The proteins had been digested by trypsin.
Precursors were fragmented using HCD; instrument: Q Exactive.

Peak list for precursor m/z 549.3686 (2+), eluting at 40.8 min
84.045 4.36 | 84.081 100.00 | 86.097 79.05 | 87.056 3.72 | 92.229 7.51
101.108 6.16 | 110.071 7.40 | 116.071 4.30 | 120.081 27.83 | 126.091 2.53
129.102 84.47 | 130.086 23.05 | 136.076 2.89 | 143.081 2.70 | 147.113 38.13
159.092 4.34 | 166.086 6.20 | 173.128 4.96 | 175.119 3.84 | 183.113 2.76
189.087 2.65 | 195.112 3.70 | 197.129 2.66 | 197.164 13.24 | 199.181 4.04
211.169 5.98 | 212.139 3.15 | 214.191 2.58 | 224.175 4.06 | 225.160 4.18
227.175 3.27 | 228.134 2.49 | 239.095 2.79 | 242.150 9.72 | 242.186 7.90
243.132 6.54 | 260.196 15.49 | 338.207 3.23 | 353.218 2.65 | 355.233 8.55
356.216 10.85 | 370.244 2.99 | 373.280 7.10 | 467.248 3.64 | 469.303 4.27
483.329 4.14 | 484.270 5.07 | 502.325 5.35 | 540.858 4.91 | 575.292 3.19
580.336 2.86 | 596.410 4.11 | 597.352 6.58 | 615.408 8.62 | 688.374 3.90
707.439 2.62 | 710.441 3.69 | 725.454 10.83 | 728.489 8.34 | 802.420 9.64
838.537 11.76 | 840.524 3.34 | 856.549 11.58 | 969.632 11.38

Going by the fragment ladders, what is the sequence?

Converting the precursor at m/z 549.3686 (2+) to neutral mass gives 1096.723 Da.

y ladder, starting at 19.018 for water plus a proton, read from the C-terminus:
y1 147.113: +128.095 = K
y2 260.196: +113.083 = L/I
y3 373.280: +113.084 = L/I
y4 502.325: +129.045 = E
y5 615.408: +113.083 = L/I
y6 728.489: +113.081 = L/I
y7 856.549: +128.060 = Q
y8 969.632: +113.083 = L/I
Going from the last y ion to the whole peptide (MH+): 128.10 = K

The b ladder begins at 1.007 (a proton) and is read from the N-terminus:
b2 242.186: +241.179 = perhaps K + L/I (order unknown)
b3 370.244: +128.058 = Q
b4 483.329: +113.085 = L/I
b5 596.410: +113.081 = L/I
b6 725.454: +129.044 = E
b7 838.537: +113.083 = L/I
Final b -> MH+ less water: 241.18 = perhaps K + L/I (order unknown)

The matched peptide is KLQLLELLK, calculated mass 1096.722 Da. Caveat: nothing in these steps tells L from I.

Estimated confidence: 0.99
Assigned peaks: Imm-E-H2O 84.045, Imm-K-NH3 84.081, Imm-L/I 86.097, a1 101.108, y1-H2O 129.102, y1-NH3 130.086, y1 147.113, internal LL-CO 199.181, a2 214.191, b2-H2O 224.175, b2-NH3 225.160, internal LL 227.175, internal LQ 242.150, b2 242.186, internal LE 243.132, y2 260.196, internal LLE-H2O 338.207, b3-NH3 353.218, internal LQL 355.233, internal LLE 356.216, b3 370.244, y3 373.280, internal LLEL 469.303, b4 483.329, y4 502.325, parent-NH3++ 540.858, b5 596.410, y5 615.408, b6-H2O 707.439, b6 725.454, y6 728.489, b7 838.537, y7 856.549, y8 969.632